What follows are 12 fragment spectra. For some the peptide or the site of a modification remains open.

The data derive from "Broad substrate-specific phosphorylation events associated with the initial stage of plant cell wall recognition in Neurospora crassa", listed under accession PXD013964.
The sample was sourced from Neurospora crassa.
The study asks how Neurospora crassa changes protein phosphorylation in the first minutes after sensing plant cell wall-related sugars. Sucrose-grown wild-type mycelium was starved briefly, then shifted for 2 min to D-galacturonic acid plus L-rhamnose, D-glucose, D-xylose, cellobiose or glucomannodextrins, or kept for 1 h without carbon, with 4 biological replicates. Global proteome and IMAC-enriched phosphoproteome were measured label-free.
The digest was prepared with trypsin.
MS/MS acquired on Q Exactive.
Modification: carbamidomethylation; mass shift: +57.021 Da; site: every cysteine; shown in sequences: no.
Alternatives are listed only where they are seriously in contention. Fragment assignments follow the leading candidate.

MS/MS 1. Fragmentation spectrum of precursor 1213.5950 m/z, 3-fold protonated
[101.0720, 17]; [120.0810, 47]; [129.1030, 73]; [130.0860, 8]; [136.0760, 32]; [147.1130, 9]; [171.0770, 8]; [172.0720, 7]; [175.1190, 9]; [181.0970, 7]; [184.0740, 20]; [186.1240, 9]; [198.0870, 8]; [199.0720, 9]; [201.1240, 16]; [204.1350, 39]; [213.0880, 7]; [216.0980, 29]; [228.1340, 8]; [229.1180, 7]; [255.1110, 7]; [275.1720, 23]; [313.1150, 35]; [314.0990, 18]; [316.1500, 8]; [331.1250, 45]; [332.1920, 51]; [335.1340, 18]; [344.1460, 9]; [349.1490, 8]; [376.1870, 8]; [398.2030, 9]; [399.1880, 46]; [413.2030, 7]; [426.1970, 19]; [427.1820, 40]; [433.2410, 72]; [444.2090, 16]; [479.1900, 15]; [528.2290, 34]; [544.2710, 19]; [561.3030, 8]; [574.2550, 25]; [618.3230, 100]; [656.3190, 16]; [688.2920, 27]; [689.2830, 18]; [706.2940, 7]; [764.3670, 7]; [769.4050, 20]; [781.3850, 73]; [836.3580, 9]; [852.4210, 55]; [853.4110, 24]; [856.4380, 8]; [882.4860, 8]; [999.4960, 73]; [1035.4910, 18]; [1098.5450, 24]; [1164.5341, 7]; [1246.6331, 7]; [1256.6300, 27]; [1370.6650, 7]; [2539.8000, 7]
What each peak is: 147.1130 y1 +K | 204.1350 y2 +G | 275.1720 y3 +A | 332.1920 y4 +G | 433.2410 y5 +T | 561.3030 y6 +Q | 618.3230 y7 +G | 781.3850 y8 +Y | 852.4210 y9 +A | 999.4960 y10 +F | 1256.6300 y13 +GTV | 1370.6650 y14 +N | 216.0980 b2 +QS | 331.1250 b3 +D | 444.2090 b4 +I | 129.1030 y1-H2O | 130.0860 y1-NH3 | 186.1240 y2-H2O | 544.2710 y6-NH3 | 198.0870 b2-H2O | 199.0720 b2-NH3 | 313.1150 b3-H2O | 314.0990 b3-NH3 | 426.1970 b4-H2O | 427.1820 b4-NH3 | 574.2550 b5-NH3 | 688.2920 b6-H2O | 689.2830 b6-NH3 | 101.0720 a1 | 172.0720 internal NG | 201.1240 internal SI | 228.1340 internal LN | 229.1180 internal DI | 316.1500 internal SDI | 335.1340 internal NGY | 344.1460 internal DDI | 349.1490 internal YGQ | 376.1870 internal DIF | 413.2030 internal PTVD | 528.2290 internal PTVDD | 120.0810 imm F | 136.0760 imm Y
Proposed sequence: QSDIFDFSIKPTVDDILNGYNGTVFAYGQTGAGK, confident

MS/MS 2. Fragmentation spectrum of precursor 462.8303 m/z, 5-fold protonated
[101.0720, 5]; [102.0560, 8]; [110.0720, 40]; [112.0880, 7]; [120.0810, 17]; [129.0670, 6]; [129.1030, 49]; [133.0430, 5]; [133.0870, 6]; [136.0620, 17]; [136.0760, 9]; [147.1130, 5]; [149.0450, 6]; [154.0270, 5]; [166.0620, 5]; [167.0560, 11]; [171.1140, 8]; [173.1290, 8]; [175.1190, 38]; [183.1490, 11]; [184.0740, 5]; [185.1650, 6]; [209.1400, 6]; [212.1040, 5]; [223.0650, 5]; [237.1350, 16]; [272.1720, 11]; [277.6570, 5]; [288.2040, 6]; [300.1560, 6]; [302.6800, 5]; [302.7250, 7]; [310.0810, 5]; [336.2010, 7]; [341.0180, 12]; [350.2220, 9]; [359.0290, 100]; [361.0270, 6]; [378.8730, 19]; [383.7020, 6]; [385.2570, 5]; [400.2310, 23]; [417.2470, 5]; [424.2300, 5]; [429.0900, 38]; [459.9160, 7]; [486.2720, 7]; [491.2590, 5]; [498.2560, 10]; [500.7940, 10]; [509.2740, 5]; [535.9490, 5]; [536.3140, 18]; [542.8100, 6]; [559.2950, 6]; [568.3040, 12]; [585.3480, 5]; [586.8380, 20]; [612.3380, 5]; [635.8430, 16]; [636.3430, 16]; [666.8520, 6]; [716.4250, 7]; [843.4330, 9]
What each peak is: 175.1190 y1 +R | 272.1720 y2 +P | 385.2570 y3 +L | 716.4250 y6 +PPH | 500.7940 y8++ +QR | 536.3140 y9++ +A | 586.8380 y10++ +T | 666.8520 y11++ +C | 350.2220 b3 +IVH | 185.1650 a2 | 101.0720 imm Q | 110.0720 imm H | 112.0880 imm R-NH3 | 133.0430 imm C(cam)
Proposed sequence: IVHVS[Phospho]TSSSCTAQRPPHLPR, leaning; or IVHVSTS[Phospho]SSCTAQRPPHLPR, doubtful; or IVHVSTSS[Phospho]SCTAQRPPHLPR, doubtful; or IVHVST[Phospho]SSSCTAQRPPHLPR, doubtful

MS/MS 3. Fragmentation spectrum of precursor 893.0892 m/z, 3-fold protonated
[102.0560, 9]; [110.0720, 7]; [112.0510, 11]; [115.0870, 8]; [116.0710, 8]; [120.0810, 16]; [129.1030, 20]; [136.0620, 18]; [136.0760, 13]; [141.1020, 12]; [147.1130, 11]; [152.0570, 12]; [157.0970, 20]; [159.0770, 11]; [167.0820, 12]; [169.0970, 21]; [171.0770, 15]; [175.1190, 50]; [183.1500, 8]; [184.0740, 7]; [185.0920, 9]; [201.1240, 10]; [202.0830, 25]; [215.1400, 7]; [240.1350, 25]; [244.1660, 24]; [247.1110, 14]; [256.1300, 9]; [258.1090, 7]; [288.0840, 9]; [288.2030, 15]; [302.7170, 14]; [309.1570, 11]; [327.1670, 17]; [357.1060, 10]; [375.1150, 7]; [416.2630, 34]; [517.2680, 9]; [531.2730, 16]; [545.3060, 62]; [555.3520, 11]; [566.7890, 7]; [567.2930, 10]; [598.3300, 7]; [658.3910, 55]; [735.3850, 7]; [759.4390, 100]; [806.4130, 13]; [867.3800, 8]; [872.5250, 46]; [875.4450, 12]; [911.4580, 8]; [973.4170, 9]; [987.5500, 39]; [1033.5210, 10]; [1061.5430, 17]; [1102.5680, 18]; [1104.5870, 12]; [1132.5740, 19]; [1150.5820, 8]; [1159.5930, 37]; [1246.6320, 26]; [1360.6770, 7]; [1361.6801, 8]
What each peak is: 175.1190 y1 +R | 288.2030 y2 +L | 416.2630 y3 +Q | 545.3060 y4 +E | 658.3910 y5 +I | 759.4390 y6 +T | 872.5250 y7 +L | 987.5500 y8 +D | 1102.5680 y9 +D | 1159.5930 y10 +G | 1246.6320 y11 +S | 1360.6770 y12 +N | 157.0970 b2 +VG | 240.1350 b3-H2O | 327.1670 b4-H3PO4 | 806.4130 b8-H3PO4 | 973.4170 b9-H2O | 1061.5430 b11-H3PO4 | 531.2730 b11-H3PO4++ | 1132.5740 b12-H3PO4 | 566.7890 b12-H3PO4++ | 129.1030 a2 | 141.1020 internal PA-CO | 159.0770 internal GT | 167.0820 internal SP-H2O | 169.0970 internal PA | 184.0740 internal SN-H2O | 185.0920 internal SP | 202.0830 internal SN | 215.1400 internal LT | 256.1300 internal SPA | 258.1090 internal EQ | 288.0840 internal GDD | 375.1150 internal SGDD | 567.2930 internal PRPES | 102.0560 imm E | 1361.6801 y12 isotope
Proposed sequence: VGTS[Phospho]PRPESPAASNSGDDLTIEQLR, tentative; or VGTSPRPES[Phospho]PAASNSGDDLTIEQLR, doubtful; or VGT[Phospho]SPRPESPAASNSGDDLTIEQLR, doubtful

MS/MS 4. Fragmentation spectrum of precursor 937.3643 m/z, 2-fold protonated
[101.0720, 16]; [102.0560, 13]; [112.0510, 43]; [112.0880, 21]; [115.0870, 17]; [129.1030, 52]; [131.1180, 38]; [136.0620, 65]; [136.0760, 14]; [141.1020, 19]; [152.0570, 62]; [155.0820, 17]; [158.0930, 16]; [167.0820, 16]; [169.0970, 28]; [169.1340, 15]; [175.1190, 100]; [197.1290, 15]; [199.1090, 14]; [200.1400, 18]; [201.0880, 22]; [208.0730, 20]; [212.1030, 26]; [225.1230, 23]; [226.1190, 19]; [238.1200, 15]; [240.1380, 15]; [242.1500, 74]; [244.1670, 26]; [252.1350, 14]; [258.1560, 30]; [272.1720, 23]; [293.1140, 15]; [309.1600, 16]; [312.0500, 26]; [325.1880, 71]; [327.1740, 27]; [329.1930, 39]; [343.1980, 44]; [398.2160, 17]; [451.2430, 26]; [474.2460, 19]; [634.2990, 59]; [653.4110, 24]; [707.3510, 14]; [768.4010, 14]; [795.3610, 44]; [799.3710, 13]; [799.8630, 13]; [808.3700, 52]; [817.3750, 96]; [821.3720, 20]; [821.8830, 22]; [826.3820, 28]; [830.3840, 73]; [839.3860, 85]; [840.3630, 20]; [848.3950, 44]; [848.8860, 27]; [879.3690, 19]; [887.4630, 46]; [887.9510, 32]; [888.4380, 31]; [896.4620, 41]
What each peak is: 175.1190 y1 +R | 634.2990 y5 | 258.1560 b2 +RT | 158.0930 y1-NH3 | 327.1740 b3-H3PO4 | 474.2460 b4-H3PO4 | 101.0720 imm Q | 102.0560 imm E | 112.0880 imm R-NH3
Proposed sequence: RTS[Phospho]FGVTS[Phospho]EDMAQER, tentative; or RTS[Phospho]FGVT[Phospho]SEDMAQER, doubtful; or RT[Phospho]SFGVTS[Phospho]EDMAQER, doubtful

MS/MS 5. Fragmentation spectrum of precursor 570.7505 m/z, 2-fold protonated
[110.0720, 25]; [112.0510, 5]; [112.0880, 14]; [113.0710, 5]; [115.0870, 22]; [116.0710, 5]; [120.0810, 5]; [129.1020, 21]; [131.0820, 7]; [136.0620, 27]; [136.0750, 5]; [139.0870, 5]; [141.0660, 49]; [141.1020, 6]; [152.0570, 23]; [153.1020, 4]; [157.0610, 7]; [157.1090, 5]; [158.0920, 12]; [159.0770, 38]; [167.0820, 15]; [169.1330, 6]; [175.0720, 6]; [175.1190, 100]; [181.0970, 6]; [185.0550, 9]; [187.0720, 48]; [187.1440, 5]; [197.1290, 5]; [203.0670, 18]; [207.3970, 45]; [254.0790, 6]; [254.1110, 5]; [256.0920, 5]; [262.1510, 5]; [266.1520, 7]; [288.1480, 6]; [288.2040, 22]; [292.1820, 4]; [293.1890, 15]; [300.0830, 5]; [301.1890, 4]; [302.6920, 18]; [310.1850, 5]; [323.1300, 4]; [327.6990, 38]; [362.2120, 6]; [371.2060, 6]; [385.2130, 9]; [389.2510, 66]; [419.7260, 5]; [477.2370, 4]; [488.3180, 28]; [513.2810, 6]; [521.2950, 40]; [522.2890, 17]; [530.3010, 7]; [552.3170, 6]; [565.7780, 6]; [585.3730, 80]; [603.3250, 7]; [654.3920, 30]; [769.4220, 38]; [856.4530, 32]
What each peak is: 175.1190 y1 +R | 288.2040 y2 +L | 389.2510 y3 +T | 488.3180 y4 +V | 585.3730 y5 +P | 293.1890 y5++ | 187.0720 b2 +AD | 157.1090 y1-H2O | 158.0920 y1-NH3 | 654.3920 y6-H3PO4 | 327.6990 y6-H3PO4++ | 769.4220 y7-H3PO4 | 385.2130 y7-H3PO4++ | 856.4530 y8-H3PO4 | 256.0920 b3-H2O | 159.0770 a2 | 169.1330 internal PV-CO | 175.0720 internal DS-CO | 185.0550 internal DS-H2O | 197.1290 internal PV | 203.0670 internal DS | 112.0880 imm R-NH3
Proposed sequence: ADSDS[Phospho]PVTLR, confident

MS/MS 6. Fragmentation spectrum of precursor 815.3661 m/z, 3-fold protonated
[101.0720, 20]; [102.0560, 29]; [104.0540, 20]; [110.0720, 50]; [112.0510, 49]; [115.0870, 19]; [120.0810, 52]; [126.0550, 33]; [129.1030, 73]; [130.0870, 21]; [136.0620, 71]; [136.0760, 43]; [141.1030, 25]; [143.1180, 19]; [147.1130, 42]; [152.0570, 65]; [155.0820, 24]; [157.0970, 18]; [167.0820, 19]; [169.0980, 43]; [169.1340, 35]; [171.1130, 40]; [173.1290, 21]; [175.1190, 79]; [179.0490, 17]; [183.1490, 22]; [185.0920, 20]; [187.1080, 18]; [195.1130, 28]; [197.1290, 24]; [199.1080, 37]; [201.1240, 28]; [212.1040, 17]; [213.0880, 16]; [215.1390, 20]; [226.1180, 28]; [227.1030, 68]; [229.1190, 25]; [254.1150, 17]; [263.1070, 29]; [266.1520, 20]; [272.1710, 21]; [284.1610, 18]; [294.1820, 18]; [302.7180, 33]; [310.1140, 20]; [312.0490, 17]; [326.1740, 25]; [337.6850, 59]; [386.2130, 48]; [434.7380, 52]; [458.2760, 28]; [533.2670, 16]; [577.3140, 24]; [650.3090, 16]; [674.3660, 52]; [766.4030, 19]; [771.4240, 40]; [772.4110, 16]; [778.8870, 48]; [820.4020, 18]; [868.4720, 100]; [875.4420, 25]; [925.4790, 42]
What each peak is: 175.1190 y1 +R | 577.3140 y5 | 674.3660 y6 +P | 337.6850 y6++ | 771.4240 y7 +P | 386.2130 y7++ | 868.4720 y8 +P | 434.7380 y8++ | 167.0820 b2-H3PO4 | 254.1150 b3-H3PO4 | 266.1520 internal PPA | 284.1610 internal PSV | 104.0540 imm M | 120.0810 imm F | 136.0760 imm Y
Proposed sequence: S[Phospho]PSVNTFSTVSSGGGMPPPPAAYR, doubtful; or SPSVNTFSTVS[Phospho]SGGGMPPPPAAYR, doubtful; or SPS[Phospho]VNTFSTVSSGGGMPPPPAAYR, doubtful; or SPSVNTFSTVSS[Phospho]GGGMPPPPAAYR, doubtful

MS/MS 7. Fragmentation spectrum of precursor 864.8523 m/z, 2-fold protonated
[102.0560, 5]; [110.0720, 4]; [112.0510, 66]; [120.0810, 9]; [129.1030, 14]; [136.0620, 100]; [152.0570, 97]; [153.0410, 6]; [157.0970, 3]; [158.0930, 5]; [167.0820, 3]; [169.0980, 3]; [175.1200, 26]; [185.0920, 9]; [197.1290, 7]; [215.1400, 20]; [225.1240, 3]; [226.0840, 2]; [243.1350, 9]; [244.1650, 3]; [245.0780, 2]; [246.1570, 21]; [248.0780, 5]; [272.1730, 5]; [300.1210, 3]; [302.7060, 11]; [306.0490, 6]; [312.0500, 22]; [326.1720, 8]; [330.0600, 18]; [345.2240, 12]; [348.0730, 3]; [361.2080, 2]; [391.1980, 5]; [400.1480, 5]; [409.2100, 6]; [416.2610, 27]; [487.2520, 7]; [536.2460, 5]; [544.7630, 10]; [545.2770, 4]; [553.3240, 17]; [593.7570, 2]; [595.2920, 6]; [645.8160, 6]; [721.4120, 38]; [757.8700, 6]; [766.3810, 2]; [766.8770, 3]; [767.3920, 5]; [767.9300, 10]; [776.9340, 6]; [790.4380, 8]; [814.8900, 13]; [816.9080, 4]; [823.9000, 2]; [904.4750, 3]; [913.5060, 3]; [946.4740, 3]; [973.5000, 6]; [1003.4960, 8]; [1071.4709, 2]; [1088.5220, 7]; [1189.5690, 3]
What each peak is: 175.1200 y1 +R | 246.1570 y2 +A | 345.2240 y3 +V | 416.2610 y4 +A | 553.3240 y5 +H | 721.4120 y7 +PA | 361.2080 y7++ | 243.1350 b2 +EL | 158.0930 y1-NH3 | 790.4380 y8-H3PO4 | 904.4750 y9-H3PO4 | 1071.4709 y10-H3PO4 | 536.2460 y10-H3PO4++ | 593.7570 y11-H3PO4++ | 225.1240 b2-H2O | 326.1720 b3-H2O | 102.0560 a1 | 215.1400 a2 | 110.0720 imm H
Proposed sequence: ELTTDS[Phospho]NS[Phospho]PAHAVAR, confident

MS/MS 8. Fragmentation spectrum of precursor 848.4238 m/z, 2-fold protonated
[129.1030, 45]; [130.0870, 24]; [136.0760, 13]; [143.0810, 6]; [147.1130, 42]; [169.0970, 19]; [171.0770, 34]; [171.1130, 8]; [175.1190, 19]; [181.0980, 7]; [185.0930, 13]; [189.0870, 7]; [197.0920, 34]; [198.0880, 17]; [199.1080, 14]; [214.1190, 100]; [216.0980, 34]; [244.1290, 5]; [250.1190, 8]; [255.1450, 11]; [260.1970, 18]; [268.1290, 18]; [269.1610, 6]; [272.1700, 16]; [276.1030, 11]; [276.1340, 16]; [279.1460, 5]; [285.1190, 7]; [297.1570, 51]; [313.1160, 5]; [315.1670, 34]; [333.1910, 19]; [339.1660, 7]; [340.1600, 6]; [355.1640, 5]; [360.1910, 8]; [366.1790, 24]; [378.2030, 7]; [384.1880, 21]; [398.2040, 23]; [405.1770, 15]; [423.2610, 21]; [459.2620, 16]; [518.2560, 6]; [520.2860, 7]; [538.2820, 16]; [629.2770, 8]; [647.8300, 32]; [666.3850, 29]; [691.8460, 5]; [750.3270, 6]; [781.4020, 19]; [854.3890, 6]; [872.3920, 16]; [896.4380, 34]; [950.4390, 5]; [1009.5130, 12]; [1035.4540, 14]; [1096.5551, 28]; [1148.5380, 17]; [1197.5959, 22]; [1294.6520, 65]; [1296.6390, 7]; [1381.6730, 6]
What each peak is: 147.1130 y1 +K | 260.1970 y2 +L | 423.2610 y3 +Y | 538.2820 y4 +D | 666.3850 y5 +K | 781.4020 y6 +D | 896.4380 y7 +D | 1009.5130 y8 +I | 1096.5551 y9 +S | 1197.5959 y10 +T | 1294.6520 y11 +P | 647.8300 y11++ | 1381.6730 y12 +S | 214.1190 b2 +VN | 315.1670 b3 +T | 129.1030 y1-H2O | 130.0870 y1-NH3 | 197.0920 b2-NH3 | 297.1570 b3-H2O | 384.1880 b4-H2O | 171.0770 internal TS-H2O | 171.1130 internal PT-CO | 181.0980 internal PT-H2O | 185.0930 internal SP | 189.0870 internal TS | 198.0880 internal NT-H2O | 199.1080 internal PT | 216.0980 internal NT | 244.1290 internal DK | 629.2770 internal PTSIDD | 136.0760 imm Y
Proposed sequence: VNTSPTSIDDKDYLK, confident

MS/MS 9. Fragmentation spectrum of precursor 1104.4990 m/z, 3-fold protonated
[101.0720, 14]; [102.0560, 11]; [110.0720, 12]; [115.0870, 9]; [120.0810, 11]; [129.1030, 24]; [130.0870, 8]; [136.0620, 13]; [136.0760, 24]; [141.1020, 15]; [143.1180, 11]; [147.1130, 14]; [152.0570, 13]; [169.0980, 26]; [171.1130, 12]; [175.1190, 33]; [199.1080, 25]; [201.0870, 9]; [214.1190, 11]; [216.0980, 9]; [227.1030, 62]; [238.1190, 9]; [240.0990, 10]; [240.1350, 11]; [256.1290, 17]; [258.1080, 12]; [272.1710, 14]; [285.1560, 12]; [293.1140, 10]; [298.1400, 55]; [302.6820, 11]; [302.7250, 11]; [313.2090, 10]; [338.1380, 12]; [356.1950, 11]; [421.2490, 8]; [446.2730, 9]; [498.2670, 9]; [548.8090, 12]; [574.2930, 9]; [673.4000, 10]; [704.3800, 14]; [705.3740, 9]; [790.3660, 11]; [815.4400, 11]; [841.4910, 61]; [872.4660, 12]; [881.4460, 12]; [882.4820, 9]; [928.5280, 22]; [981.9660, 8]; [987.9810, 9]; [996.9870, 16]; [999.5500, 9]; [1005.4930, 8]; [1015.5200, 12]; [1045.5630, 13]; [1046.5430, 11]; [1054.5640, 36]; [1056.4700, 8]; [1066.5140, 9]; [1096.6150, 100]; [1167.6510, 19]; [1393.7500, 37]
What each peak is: 175.1190 y1 +R | 446.2730 y4 +SAL | 673.4000 y7 +GGI | 841.4910 y9 +PA | 421.2490 y9++ | 928.5280 y10 +S | 1096.6150 y12 +PA | 548.8090 y12++ | 1167.6510 y13 +A | 1393.7500 y15 +PE | 171.1130 b2 +GL | 704.3800 b7-H3PO4 | 143.1180 a2 | 238.1190 internal PAS-H2O | 240.1350 internal APA | 256.1290 internal PAS | 298.1400 internal PEA | 101.0720 imm Q | 102.0560 imm E | 110.0720 imm H | 136.0760 imm Y
Proposed sequence: GLELHAT[Phospho]GGS[Phospho]ASQEQYEPEAPASPAGGISALR, doubtful; or GLELHAT[Phospho]GGSAS[Phospho]QEQYEPEAPASPAGGISALR, doubtful; or GLELHATGGS[Phospho]AS[Phospho]QEQYEPEAPASPAGGISALR, doubtful; or GLELHAT[Phospho]GGSASQEQY[Phospho]EPEAPASPAGGISALR, doubtful

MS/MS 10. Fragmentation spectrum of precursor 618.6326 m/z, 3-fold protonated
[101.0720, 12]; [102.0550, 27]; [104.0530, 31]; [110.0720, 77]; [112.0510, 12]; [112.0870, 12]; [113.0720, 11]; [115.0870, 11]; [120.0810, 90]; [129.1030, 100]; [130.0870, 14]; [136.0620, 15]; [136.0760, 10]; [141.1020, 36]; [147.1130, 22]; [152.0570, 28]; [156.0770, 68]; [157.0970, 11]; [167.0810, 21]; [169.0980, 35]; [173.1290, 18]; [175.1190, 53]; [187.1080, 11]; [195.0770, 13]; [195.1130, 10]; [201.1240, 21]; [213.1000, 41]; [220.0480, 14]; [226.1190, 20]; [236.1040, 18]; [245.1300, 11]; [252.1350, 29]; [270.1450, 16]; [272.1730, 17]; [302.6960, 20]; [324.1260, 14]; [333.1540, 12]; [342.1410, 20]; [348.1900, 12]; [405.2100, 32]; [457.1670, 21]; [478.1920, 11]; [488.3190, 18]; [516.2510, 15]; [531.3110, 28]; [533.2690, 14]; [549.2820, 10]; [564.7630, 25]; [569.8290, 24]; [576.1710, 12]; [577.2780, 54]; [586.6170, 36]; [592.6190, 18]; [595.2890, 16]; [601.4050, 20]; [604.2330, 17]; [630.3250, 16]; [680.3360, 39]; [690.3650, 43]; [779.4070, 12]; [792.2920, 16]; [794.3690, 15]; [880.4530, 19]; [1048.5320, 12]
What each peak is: 147.1130 y1 +K | 348.1900 y3 +SN | 405.2100 y4 +G | 533.2690 y5 +Q | 680.3360 y6 +F | 779.4070 y7 +V | 880.4530 y8 +T | 129.1030 y1-H2O | 130.0870 y1-NH3 | 595.2890 b6-H3PO4 | 101.0720 imm Q | 120.0810 imm F
Proposed sequence: SS[Phospho]PPPFLPATVFQGSNK, leaning; or S[Phospho]SPPPFLPATVFQGSNK, doubtful

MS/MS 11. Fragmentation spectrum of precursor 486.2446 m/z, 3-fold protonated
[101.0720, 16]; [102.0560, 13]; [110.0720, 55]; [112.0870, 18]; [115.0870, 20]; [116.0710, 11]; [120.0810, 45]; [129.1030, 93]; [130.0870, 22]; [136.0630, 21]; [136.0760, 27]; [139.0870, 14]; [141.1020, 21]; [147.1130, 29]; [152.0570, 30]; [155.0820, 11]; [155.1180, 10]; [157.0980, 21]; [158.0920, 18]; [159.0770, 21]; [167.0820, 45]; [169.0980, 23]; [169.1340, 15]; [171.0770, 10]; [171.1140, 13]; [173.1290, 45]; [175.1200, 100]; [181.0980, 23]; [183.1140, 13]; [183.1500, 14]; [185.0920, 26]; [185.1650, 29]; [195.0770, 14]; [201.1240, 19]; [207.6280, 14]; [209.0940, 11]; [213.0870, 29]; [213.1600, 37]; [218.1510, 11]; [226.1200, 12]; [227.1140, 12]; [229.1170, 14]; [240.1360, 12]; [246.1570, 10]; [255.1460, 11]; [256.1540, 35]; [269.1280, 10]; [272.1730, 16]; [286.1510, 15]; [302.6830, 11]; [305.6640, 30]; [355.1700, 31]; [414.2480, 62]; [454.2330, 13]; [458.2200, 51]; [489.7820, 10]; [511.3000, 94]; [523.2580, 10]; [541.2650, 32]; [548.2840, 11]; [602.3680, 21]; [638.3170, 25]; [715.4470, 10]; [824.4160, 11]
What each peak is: 175.1200 y1 +R | 246.1570 y2 +A | 414.2480 y4 +PA | 207.6280 y4++ | 511.3000 y5 +P | 256.1540 y5++ | 185.0920 b2 +SP | 158.0920 y1-NH3 | 167.0820 b2-H2O | 541.2650 b6-H3PO4 | 638.3170 b7-H3PO4 | 157.0980 a2 | 240.1360 internal PAA | 112.0870 imm R-NH3
Proposed sequence: SPTTAT[Phospho]PPLPPAAR, leaning; or S[Phospho]PTTATPPLPPAAR, doubtful; or SPTT[Phospho]ATPPLPPAAR, doubtful; or SPT[Phospho]TATPPLPPAAR, doubtful

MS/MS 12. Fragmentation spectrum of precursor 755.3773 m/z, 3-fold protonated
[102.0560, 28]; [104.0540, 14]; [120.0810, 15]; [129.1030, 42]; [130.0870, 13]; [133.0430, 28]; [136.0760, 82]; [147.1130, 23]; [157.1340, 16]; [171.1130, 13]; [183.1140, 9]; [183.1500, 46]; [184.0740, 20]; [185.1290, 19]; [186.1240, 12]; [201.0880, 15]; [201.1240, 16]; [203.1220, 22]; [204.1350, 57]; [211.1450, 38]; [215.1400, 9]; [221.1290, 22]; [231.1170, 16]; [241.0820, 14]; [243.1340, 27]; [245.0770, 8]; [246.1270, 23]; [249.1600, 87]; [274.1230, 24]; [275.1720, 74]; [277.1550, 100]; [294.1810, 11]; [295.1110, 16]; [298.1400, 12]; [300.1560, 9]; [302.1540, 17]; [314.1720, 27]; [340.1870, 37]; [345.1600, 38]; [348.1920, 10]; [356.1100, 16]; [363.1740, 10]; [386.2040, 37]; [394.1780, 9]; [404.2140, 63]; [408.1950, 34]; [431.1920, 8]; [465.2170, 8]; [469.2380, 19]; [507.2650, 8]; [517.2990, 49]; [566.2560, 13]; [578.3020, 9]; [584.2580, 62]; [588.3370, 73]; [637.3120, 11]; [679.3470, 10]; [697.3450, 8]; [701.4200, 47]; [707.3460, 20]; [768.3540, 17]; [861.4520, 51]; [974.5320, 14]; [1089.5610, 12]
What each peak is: 147.1130 y1 +K | 204.1350 y2 +G | 275.1720 y3 +A | 404.2140 y4 +E | 517.2990 y5 +I | 588.3370 y6 +A | 701.4200 y7 +L | 861.4520 y8 +C | 974.5320 y9 +L | 1089.5610 y10 +D | 277.1550 b2 +LY | 408.1950 b3 +M | 507.2650 b4 +V | 578.3020 b5 +A | 707.3460 b6 +E | 129.1030 y1-H2O | 130.0870 y1-NH3 | 186.1240 y2-H2O | 386.2040 y4-H2O | 249.1600 a2 | 679.3470 a6 | 157.1340 internal LA-CO | 171.1130 internal VA | 183.1500 internal PL-CO | 185.1290 internal LA | 201.0880 internal AE | 203.1220 internal MV-CO | 211.1450 internal PL | 215.1400 internal LE-CO | 231.1170 internal MV | 243.1340 internal LE | 245.0770 internal ED | 246.1270 internal LC-CO | 274.1230 internal LC | 295.1110 internal YM | 298.1400 internal AEP | 300.1560 internal VAE | 302.1540 internal MVA | 314.1720 internal AIE | 340.1870 internal EPL | 345.1600 internal CLA | 394.1780 internal YMV | 465.2170 internal YMVA | 584.2580 internal PLEED | 697.3450 internal PLEEDL | 102.0560 imm E | 104.0540 imm M | 133.0430 imm C(cam) | 136.0760 imm Y
Proposed sequence: LYMVAEPLEEDLCLAIEAGK, confident